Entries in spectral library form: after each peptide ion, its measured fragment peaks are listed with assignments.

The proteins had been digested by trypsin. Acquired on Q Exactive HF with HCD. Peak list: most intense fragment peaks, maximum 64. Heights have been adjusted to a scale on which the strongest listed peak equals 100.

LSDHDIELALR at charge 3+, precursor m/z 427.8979
102.055 = 30 E immonium
110.072 = 100 H immonium
112.087 = 5 R-NH3 immonium
115.087 = 4
116.071 = 5
120.081 = 5
136.076 = 7
156.077 = 12
156.113 = 8
157.134 = 16 int. LA-CO
158.093 = 13 y1-NH3
173.128 = 15 a2
175.119 = 82 y1
181.108 = 4
185.128 = 15 int. LA
197.129 = 9
201.123 = 12 b2
215.139 = 6 int. IE-CO
225.098 = 10 int. DH-CO
235.083 = 5
236.067 = 5
242.149 = 5
243.134 = 4 int. IE
253.093 = 59 int. DH
271.176 = 17 y2-NH3
279.133 = 6
284.621 = 14 b5(2+)
288.203 = 33 y2
322.114 = 19 int. SDH-H2O
327.166 = 16
340.125 = 25 int. SDH
342.213 = 9 y3-NH3
350.109 = 5
359.240 = 84 y3
368.120 = 19 int. DHD
383.168 = 4
425.213 = 5 a4
437.142 = 9
453.209 = 7 b4
455.151 = 48 int. SDHD
472.324 = 79 y4
474.766 = 9 y8-H2O(2+)
483.772 = 50 y8(2+)
523.772 = 4
536.282 = 5
540.240 = 8 a5
541.293 = 10
541.787 = 7
550.224 = 7 b5-H2O
566.791 = 6
568.236 = 60 b5
575.795 = 18 y10-H2O(2+)
583.356 = 14 y5-H2O
584.801 = 35 y10(2+)
601.366 = 58 y5
653.324 = 6 a6
681.323 = 15 b6
697.280 = 16
714.449 = 38 y6
810.363 = 22 b7
811.486 = 9
812.464 = 4
829.478 = 62 y7
966.532 = 4 y8
Chance of being right: 0.99

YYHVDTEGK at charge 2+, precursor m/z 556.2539
101.071 = 8
102.056 = 7 E immonium
110.072 = 51 H immonium
127.051 = 6
128.656 = 5
129.066 = 16
129.102 = 31 y1-H2O
130.087 = 18 y1-NH3
131.119 = 6
133.043 = 20
133.061 = 8
136.076 = 100 Y immonium
141.066 = 6
147.112 = 14 y1
155.081 = 10
175.120 = 9
175.144 = 7
185.165 = 21
186.123 = 18 y2-H2O
200.103 = 14
203.513 = 6
204.134 = 45 y2
209.140 = 12 int. HV-CO
211.145 = 7
226.118 = 17
237.134 = 19 int. HV
289.096 = 11
299.139 = 17 a2
331.196 = 9
343.161 = 7
367.197 = 7
393.191 = 46 y7(2+)
408.197 = 6
434.221 = 9 y4
446.182 = 7 b3-H2O
464.192 = 22 b3
474.726 = 15 y8(2+)
530.264 = 8
548.247 = 7
549.253 = 12 y5
552.367 = 8
596.281 = 42
623.403 = 9
648.321 = 28 y6
665.665 = 9
726.839 = 9
752.370 = 29
774.340 = 25
785.376 = 26 y7
912.397 = 11
Chance of being right: 0.99

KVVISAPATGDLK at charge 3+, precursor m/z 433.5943
101.108 = 6 a1
112.087 = 7
129.102 = 81 y1-H2O
130.086 = 24 y1-NH3
131.081 = 6 int. SA-CO
141.102 = 46 int. AP-CO
143.118 = 10
147.113 = 59 y1
153.102 = 15
155.118 = 15 b3-H2O(2+)
159.076 = 6 int. SA
169.097 = 43 int. AP
171.113 = 17
173.092 = 9 int. AT
175.119 = 12
183.149 = 16
185.165 = 9 int. VI-CO
197.165 = 7
199.144 = 6 int. VV
200.175 = 9 a2
201.122 = 6 int. IS
213.160 = 7 int. VI
242.186 = 10 y2-H2O
255.149 = 6
255.173 = 7 b5-H2O(2+)
260.197 = 100 y2
270.145 = 8 int. PAT
271.212 = 8
274.103 = 37 int. TGD
282.181 = 7
309.227 = 6 b3-H2O
323.206 = 8
327.238 = 15 b3
342.189 = 16 y7-H2O(2+)
345.141 = 16 int. ATGD
351.196 = 51 y7(2+)
353.217 = 9
358.245 = 8
359.193 = 6
371.228 = 6 int. VISA
375.223 = 6 y3
396.262 = 24
396.721 = 6
410.730 = 8
414.272 = 6
423.744 = 10
424.182 = 19
440.325 = 9 b4
442.193 = 44 int. PATGD
467.296 = 8
485.307 = 14
509.344 = 21 b5-H2O
527.281 = 6
527.355 = 16 b5
533.293 = 54 y5
570.396 = 11 a6
580.382 = 8 b6-H2O
586.320 = 11 y6-H2O
598.392 = 41 b6
604.330 = 59 y6
683.373 = 12 y7-H2O
701.382 = 50 y7
708.387 = 9
842.509 = 43
Chance of being right: 0.99

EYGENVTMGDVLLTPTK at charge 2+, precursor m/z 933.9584
129.102 = 18 y1-H2O
136.076 = 25 Y immonium
142.808 = 13
147.112 = 21 y1
187.070 = 51 int. GE
212.932 = 13
247.107 = 25
265.117 = 41 a2
275.104 = 23 b2-H2O
287.533 = 13
297.155 = 15
301.113 = 42 int. GEN
345.214 = 68 y3
391.552 = 14
403.135 = 13
405.142 = 17 int. TMGD
425.255 = 14
446.259 = 55 y4
478.601 = 14
574.780 = 14
672.423 = 19 y6
674.280 = 19 b6-H2O
782.674 = 15
905.735 = 19
943.537 = 48 y9
1074.575 = 30 y10
1175.644 = 100 y11
1347.068 = 19
1388.722 = 17 y13
Chance of being right: 0.99

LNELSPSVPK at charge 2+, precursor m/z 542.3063
102.056 = 5 E immonium
110.072 = 6
120.081 = 4
129.102 = 12 y1-H2O
130.087 = 5 y1-NH3
131.118 = 4
136.076 = 5
141.102 = 5
147.113 = 12 y1
157.134 = 7
167.082 = 7 int. SP-H2O
173.128 = 3 int. LS-CO
175.119 = 3
183.113 = 30 int. LS-H2O
185.092 = 7 int. SP
185.128 = 9
199.181 = 19
200.140 = 11 a2
201.124 = 4 int. LS
211.108 = 23 b2-NH3
215.139 = 4
216.098 = 5 int. NE-CO
226.082 = 6 int. NE-H2O
226.156 = 14 y2-H2O
227.175 = 4
228.134 = 50 b2
244.093 = 17 int. NE
244.166 = 100 y2
251.150 = 3
254.114 = 10 int. SPS-H2O
266.151 = 8 int. PSV-H2O
272.125 = 4 int. SPS
284.161 = 6 int. PSV
289.162 = 9
312.155 = 10 int. ELS-H2O
325.188 = 3
330.168 = 3 int. ELS
339.167 = 3 b3-H2O
340.149 = 17 b3-NH3
343.197 = 4
343.235 = 4 y3
353.183 = 8
356.191 = 3
357.177 = 28 b3
367.200 = 4
371.194 = 5 int. SPSV
407.230 = 4
425.240 = 14
444.209 = 4 int. NELS
453.230 = 3 b4-NH3
466.266 = 5
478.231 = 3
484.277 = 3
527.319 = 33 y5
595.306 = 6
614.352 = 41 y6
618.320 = 6
727.441 = 18 y7
833.397 = 4
856.477 = 29 y8
857.502 = 8
866.460 = 3
970.528 = 11 y9
971.520 = 6
Chance of being right: 0.99